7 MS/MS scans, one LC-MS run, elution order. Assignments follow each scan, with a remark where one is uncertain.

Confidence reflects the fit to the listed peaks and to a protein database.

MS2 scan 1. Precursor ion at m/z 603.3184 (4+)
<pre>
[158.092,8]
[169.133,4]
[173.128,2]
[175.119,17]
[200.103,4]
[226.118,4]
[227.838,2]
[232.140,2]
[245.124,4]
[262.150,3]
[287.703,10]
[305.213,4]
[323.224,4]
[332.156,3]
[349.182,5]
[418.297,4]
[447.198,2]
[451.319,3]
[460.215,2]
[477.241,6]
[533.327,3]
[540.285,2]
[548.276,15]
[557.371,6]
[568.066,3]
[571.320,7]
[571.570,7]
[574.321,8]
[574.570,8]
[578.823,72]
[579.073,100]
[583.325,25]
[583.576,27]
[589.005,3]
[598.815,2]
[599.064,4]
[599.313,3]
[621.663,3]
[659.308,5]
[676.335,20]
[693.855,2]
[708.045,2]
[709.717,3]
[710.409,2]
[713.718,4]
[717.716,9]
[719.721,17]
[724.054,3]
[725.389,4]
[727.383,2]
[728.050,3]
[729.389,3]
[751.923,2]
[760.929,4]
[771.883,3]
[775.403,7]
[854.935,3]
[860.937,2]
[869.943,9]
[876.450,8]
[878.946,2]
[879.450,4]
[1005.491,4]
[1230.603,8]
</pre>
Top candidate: (tmtpro)-LRPVSS(ph)RPQETVQAQSSR 55%; (tmtpro)-LRPVS(ph)SRPQETVQAQSSR 40%
Source protein: Homologous recombination OB-fold protein (HROB, Q8N3J3)
Labelled peaks for the first candidate:
158.092	y1-NH3
175.119	y1
200.103	int(QA)
226.118	int(PQ)
245.124	y2-NH3
262.150	y2
287.703	b2 2+
305.213	tag ion
332.156	y3-NH3
349.182	y3
418.297	b1
460.215	y4-NH3
477.241	y4
548.276	y5
557.371	b2-NH3
578.823	precursor-H3PO4 4+
579.073	precursor-H3PO4 4+ isotope
598.815	precursor-H2O 4+
599.064	precursor-NH3 4+
599.313	precursor-NH3 4+ isotope
621.663	b13 3+
659.308	y6-NH3
676.335	y6
693.855	y12 2+
771.883	y14-H3PO4 2+
775.403	y7
869.943	y16-H3PO4 2+
876.450	y8
1005.491	y9
1230.603	y11

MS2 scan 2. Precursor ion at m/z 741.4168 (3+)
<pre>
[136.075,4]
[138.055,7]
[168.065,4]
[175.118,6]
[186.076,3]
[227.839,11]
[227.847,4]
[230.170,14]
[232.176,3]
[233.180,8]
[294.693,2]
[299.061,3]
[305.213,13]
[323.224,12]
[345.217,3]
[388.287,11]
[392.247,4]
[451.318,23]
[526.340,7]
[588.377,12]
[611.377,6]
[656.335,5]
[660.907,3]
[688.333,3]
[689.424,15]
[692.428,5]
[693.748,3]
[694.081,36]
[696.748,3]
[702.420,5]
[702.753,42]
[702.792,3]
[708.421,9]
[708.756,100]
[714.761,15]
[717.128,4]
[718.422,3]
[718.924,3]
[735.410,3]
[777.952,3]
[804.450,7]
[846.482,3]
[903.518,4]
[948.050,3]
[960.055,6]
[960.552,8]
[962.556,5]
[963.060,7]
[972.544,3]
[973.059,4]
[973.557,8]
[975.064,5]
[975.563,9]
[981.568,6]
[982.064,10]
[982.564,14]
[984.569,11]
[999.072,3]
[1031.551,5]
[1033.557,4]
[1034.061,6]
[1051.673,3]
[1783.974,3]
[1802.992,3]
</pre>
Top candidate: (tmtpro)-SK(tmtpro)LNTS(ph)VDTHK(tmtpro) 85%; (tmtpro)-SK(tmtpro)LNT(ph)SVDTHK(tmtpro) 15%
Source protein: Probable JmjC domain-containing histone demethylation protein 2C (JMJD1C, Q15652)
Labelled peaks for the first candidate:
294.693	y2 2+
305.213	tag ion
345.217	y3 2+
392.247	b1
451.318	y1
526.340	b4 2+
588.377	y2
611.377	b6-H3PO4 2+
660.907	b7-H3PO4 2+
689.424	y3
708.756	precursor-H3PO4 3+
718.422	b8-H3PO4 2+
718.924	b8-H3PO4 2+ isotope
735.410	precursor-H2O 3+
804.450	y4
903.518	y5
972.544	y6-H3PO4
1051.673	b4

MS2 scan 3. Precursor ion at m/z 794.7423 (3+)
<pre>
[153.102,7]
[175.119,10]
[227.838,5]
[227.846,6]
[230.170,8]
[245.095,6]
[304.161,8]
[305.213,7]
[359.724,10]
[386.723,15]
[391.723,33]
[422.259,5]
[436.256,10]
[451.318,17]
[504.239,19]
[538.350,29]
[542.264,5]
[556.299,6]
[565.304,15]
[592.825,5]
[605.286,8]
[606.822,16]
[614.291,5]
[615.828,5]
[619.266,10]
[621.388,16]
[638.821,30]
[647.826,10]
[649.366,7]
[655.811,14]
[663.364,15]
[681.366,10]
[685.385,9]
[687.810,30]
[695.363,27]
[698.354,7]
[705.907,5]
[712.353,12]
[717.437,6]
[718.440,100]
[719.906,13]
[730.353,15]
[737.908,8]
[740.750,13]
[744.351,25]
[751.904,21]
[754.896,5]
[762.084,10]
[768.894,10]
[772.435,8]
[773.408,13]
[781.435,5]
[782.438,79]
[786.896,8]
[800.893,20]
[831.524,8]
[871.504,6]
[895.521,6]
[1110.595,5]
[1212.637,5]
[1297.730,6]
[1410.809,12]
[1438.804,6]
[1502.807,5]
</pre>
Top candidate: (tmtpro)-RQNS(ph)VNSGM(ox)LLPM(ox)SK(tmtpro) 99%
Source protein: PH domain leucine-rich repeat-containing protein phosphatase 2 (PHLPP2, Q6ZVD8)
Labelled peaks:
245.095	int(PM(ox))
305.213	tag ion
359.724	y4-CH4SO 2+
386.723	b4-H3PO4 2+
391.723	y4 2+
436.256	b5-H3PO4 2+
451.318	y1
538.350	y2
542.264	b6 2+
565.304	b8-H3PO4 2+
605.286	b8-H2O 2+
614.291	b8 2+
621.388	y3-CH4SO
638.821	b9-H3PO4 2+
685.385	y3
687.810	b9 2+
695.363	b10-H3PO4 2+
718.440	y4-CH4SO
744.351	b10 2+
751.904	b11-H3PO4 2+
762.084	precursor-H3PO4 3+
772.435	b4-H3PO4
773.408	precursor-CH4SO 3+
782.438	y4
800.893	b11 2+
831.524	y5-CH4SO
871.504	b5-H3PO4
895.521	y5
1502.807	b11-H3PO4

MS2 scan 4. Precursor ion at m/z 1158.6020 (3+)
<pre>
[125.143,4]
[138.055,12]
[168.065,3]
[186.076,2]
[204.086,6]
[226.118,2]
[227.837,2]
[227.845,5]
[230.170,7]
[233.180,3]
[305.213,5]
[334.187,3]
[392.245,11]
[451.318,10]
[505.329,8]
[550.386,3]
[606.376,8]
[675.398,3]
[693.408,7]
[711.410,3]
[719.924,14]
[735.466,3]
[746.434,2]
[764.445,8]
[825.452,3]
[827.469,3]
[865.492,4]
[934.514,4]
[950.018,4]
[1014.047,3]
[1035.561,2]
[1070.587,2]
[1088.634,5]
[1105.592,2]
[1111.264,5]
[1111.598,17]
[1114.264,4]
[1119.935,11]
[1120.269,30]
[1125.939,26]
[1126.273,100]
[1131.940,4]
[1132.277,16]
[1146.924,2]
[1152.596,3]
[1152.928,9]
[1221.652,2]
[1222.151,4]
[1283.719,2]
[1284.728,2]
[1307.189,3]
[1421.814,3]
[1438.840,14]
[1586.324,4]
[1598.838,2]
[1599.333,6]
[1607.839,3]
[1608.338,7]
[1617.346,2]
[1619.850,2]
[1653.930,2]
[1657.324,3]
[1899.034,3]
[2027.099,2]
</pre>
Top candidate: (tmtpro)-SLTSATS(ph)TSNIQSSASQPPRPQQGQVK(tmtpro) 90%
Source protein: Nucleosome-remodeling factor subunit BPTF (BPTF, Q12830)
Labelled peaks:
305.213	tag ion
392.245	b1
451.318	y1
505.329	b2
550.386	y2
606.376	b3
675.398	b4-H2O
693.408	b4
711.410	y10-NH3 2+
719.924	y10 2+
735.466	y4
746.434	b5-H2O
764.445	b5
827.469	y12 2+
865.492	b6
934.514	b7-H3PO4
950.018	y15 2+
1014.047	y16 2+
1035.561	b8-H3PO4
1070.587	y17 2+
1088.634	y7
1125.939	precursor-H3PO4 3+
1126.273	precursor-H3PO4 3+ isotope
1152.596	precursor-H2O 3+
1152.928	precursor-NH3 3+
1221.652	y20 2+
1222.151	y20 2+ isotope
1421.814	y10-NH3
1438.840	y10
1653.930	y12
1899.034	y15
2027.099	y16

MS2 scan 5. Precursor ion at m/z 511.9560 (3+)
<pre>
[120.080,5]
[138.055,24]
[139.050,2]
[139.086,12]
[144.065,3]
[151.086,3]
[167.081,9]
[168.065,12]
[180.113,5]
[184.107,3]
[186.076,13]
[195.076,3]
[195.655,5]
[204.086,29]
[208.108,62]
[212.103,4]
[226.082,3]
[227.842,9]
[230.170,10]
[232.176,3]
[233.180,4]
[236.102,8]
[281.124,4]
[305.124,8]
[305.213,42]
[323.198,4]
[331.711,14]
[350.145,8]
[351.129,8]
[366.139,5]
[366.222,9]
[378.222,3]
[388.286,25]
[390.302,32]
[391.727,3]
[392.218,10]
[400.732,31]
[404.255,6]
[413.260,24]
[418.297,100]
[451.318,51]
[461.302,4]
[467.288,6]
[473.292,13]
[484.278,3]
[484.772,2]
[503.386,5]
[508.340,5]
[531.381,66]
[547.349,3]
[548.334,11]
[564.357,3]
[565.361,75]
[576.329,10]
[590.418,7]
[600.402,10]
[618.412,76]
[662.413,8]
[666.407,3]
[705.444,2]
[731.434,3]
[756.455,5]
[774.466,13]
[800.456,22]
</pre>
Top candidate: (tmtpro)-IISSS(ph)PNK(tmtpro) 99%
Source protein: Zinc finger protein 507 (ZNF507, Q8TCN5)
Labelled peaks:
184.107	int(PN-CO)
212.103	int(PN)
305.213	tag ion
323.198	y3-NH3 2+
331.711	y3 2+
366.222	y4-H3PO4 2+
390.302	a1
418.297	b1
451.318	y1
503.386	a2
531.381	b2
547.349	y2-H2O
548.334	y2-NH3
565.361	y2
590.418	a3
600.402	b3-H2O
618.412	b3
662.413	y3
705.444	b4
731.434	y4-H3PO4
774.466	b5-H3PO4

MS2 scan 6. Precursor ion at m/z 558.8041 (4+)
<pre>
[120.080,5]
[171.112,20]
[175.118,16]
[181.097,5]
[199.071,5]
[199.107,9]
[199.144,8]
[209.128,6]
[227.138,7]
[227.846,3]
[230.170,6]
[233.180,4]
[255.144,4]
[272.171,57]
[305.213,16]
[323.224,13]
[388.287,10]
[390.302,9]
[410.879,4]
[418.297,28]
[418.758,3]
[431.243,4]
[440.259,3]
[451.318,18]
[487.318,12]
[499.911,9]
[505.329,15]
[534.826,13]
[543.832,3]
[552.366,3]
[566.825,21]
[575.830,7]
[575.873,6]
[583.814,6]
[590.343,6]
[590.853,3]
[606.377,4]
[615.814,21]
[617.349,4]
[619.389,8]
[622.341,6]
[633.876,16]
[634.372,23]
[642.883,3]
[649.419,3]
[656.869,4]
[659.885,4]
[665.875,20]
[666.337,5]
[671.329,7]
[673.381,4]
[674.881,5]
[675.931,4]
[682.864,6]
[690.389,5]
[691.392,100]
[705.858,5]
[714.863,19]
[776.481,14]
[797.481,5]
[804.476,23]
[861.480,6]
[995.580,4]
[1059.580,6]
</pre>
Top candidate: (tmtpro)-ISEGLPTPTK(tmtpro)M(ox)T(ph)PR 85%; (tmtpro)-ISEGLPTPT(ph)K(tmtpro)M(ox)TPR 10%
Source protein: Retinoblastoma-associated protein (RB1, P06400)
Labelled peaks for the first candidate:
171.112	int(GL)
175.118	y1
181.097	int(PT-H2O)
199.107	int(PT)
255.144	y2-NH3
272.171	y2
305.213	tag ion
390.302	a1
410.879	y7 3+
418.297	b1
487.318	b2-H2O
505.329	b2
566.825	y7-H3PO4 2+
583.814	y7-CH4SO 2+
606.377	a3
615.814	y7 2+
617.349	y8-H3PO4 2+
634.372	b3
665.875	y9-H3PO4 2+
666.337	y8 2+
673.381	b4-H2O
682.864	y9-CH4SO 2+
691.392	b4
705.858	y9-H2O 2+
714.863	y9 2+
776.481	a5
804.476	b5

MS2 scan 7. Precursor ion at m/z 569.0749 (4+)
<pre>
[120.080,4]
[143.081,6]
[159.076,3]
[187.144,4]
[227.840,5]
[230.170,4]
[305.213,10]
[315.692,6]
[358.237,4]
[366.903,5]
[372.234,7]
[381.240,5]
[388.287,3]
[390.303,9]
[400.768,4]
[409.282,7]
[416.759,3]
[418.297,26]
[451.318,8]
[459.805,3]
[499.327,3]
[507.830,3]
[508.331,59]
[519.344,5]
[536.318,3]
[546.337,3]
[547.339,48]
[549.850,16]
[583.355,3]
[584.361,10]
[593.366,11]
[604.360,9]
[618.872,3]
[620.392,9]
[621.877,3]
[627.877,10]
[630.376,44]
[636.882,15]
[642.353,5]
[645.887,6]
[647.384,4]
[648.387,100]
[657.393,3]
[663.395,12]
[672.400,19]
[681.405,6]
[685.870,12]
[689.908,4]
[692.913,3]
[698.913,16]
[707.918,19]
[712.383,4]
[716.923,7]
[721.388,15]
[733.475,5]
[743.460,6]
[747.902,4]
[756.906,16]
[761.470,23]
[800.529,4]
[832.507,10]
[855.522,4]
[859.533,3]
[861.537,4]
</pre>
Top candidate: (tmtpro)-IETIAASST(ph)PTPIRK(tmtpro) 95%
Source protein: Arf-GAP with GTPase, ANK repeat and PH domain-containing protein 3 (AGAP3, Q96P47)
Labelled peaks:
143.081	int(AA)
159.076	int(AS)
305.213	tag ion
390.303	a1
400.768	y4-NH3 2+
409.282	y4 2+
418.297	b1
451.318	y1
459.805	y5 2+
499.327	y6-H2O 2+
508.331	y6 2+
519.344	a2
547.339	b2
549.850	y7-H3PO4 2+
593.366	y8-H3PO4 2+
620.392	a3
630.376	b3-H2O
636.882	y9-H3PO4 2+
642.353	y8 2+
648.387	b3
672.400	y10-H3PO4 2+
685.870	y9 2+
707.918	y11-H3PO4 2+
712.383	y10-H2O 2+
721.388	y10 2+
733.475	a4
743.460	b4-H2O
747.902	y11-H2O 2+
756.906	y11 2+
761.470	b4
800.529	y4-NH3
832.507	b5

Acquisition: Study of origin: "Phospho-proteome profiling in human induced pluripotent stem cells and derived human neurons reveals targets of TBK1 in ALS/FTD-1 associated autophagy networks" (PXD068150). Species of origin: Homo sapiens. Proteolysis: trypsin. Fragmentation by HCD.